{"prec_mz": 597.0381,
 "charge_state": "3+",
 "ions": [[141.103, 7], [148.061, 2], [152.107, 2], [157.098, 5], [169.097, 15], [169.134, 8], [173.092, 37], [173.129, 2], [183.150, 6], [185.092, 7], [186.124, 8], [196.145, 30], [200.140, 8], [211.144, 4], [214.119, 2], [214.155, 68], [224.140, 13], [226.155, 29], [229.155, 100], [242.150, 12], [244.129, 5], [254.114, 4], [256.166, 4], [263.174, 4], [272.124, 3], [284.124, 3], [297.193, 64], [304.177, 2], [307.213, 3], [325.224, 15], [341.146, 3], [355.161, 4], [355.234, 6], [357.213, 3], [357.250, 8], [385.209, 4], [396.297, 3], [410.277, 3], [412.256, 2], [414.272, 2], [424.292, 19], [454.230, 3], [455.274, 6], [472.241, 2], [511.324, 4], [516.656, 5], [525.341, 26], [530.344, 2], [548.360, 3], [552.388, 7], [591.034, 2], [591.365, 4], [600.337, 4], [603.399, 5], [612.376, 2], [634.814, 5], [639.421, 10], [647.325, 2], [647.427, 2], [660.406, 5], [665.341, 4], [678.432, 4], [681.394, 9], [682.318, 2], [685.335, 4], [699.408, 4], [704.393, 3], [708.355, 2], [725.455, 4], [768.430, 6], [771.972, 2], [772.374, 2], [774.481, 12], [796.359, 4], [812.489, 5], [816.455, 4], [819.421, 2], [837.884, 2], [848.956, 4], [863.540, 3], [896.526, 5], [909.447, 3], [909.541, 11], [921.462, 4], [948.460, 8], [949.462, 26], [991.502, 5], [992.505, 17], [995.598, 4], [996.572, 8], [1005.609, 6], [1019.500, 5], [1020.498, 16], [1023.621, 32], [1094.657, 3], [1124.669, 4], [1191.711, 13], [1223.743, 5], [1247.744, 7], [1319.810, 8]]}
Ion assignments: {"229.155": "y2 +PL", "357.250": "y3 +K", "525.341": "y5 +PA", "263.174": "y5^2", "725.455": "y7 +SL", "812.489": "y8 +S", "909.541": "y9 +P", "455.274": "y9^2", "996.572": "y10 +S", "1124.669": "y11 +K", "1223.743": "y12 +V", "612.376": "y12^2", "774.481": "y15^2 +PKV", "516.656": "y15^3", "242.150": "b2 +QI", "211.144": "y2-H2O", "410.277": "y4-H2O", "224.140": "b2-H2O", "548.360": "b5-H2O", "647.427": "b6-H2O", "863.540": "b8-NH3", "1247.744": "b12-NH3", "771.972": "b15-H2O^2", "214.155": "a2", "591.034": "precursor-H2O^3", "591.365": "precursor-NH3^3", "254.114": "int. SPS-H2O", "272.124": "int. SPS", "297.193": "int. PAK", "325.224": "int. PKV", "385.209": "int. PSSL", "412.256": "int. VKSP", "414.272": "int. VVKS", "424.292": "int. PKVV", "552.388": "int. PKVVK", "639.421": "int. PKVVKS"}
Leading candidate: QIPKVVKSPSSLPAKPL (prob. 0.99)
Calculated monoisotopic mass: 1788.0873 Da
Error: +2.9 ppm
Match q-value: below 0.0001
Observed mass: 1788.092 Da
Residues whose order the peaks leave open: Q1-I2, P3-V5, S11-L12, P13-A14, P16-L17

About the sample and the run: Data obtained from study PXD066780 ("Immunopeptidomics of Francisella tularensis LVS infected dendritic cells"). Proteolytic digestion was not part of the sample preparation. Instrument for these spectra: Q Exactive.